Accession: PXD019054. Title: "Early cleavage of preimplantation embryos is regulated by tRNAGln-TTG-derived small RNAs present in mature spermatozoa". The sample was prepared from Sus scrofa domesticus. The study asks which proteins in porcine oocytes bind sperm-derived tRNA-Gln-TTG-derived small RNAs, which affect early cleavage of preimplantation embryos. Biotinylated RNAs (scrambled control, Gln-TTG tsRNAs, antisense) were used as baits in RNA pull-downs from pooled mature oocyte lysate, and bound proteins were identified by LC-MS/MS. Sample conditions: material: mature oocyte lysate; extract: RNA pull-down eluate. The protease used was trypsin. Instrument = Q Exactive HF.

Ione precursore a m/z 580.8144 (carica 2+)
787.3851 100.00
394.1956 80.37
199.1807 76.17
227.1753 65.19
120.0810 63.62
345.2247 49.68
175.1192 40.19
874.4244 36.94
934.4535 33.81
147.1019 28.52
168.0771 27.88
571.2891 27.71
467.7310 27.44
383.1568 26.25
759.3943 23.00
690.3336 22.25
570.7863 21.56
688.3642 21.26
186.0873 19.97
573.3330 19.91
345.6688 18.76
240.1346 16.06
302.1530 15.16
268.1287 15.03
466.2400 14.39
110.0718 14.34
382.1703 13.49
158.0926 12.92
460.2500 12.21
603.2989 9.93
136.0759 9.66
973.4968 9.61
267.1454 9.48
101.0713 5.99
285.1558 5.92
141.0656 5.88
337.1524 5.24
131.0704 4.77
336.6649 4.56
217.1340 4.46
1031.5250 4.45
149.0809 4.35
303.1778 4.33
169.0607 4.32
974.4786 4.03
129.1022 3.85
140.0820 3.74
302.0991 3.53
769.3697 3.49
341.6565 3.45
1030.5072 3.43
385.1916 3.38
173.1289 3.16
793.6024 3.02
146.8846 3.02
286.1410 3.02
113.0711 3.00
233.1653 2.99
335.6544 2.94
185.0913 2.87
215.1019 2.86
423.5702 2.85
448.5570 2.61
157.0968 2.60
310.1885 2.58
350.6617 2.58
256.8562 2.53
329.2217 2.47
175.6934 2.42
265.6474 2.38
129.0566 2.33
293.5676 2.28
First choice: LLFPSHYQR
Est. probability: 99%
Modifications: none; Formula: C55H81N15O13; Theoretical neutral mass: 1159.6138 Da; Mass error: +0.4 ppm; Backbone bonds with an ion: 7 of 8; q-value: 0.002; Peptide ends: one end was not made by the enzyme; Order not fixed by the main ion series: none
Fragment annotation:
m/z 787.3851: y6
m/z 394.1956: y6^2+
m/z 199.1807: a2
m/z 227.1753: b2
m/z 120.0810: imm(F)
m/z 175.1192: y1
m/z 934.4535: y7
m/z 467.7310: y7^2+
m/z 690.3336: y5
m/z 345.6688: y5^2+
m/z 302.1530: y4^2+
m/z 466.2400: y3
m/z 110.0718: imm(H)
m/z 158.0926: y1-NH3
m/z 603.2989: y4
m/z 136.0759: imm(Y)
m/z 101.0713: imm(Q)
m/z 337.1524: y5-NH3^2+
m/z 336.6649: y5-H2O^2+
m/z 303.1778: y2
m/z 769.3697: y6-H2O
m/z 1030.5072: y8-NH3
m/z 385.1916: y6-H2O^2+
m/z 185.0913: PS internal
m/z 157.0968: PS-CO internal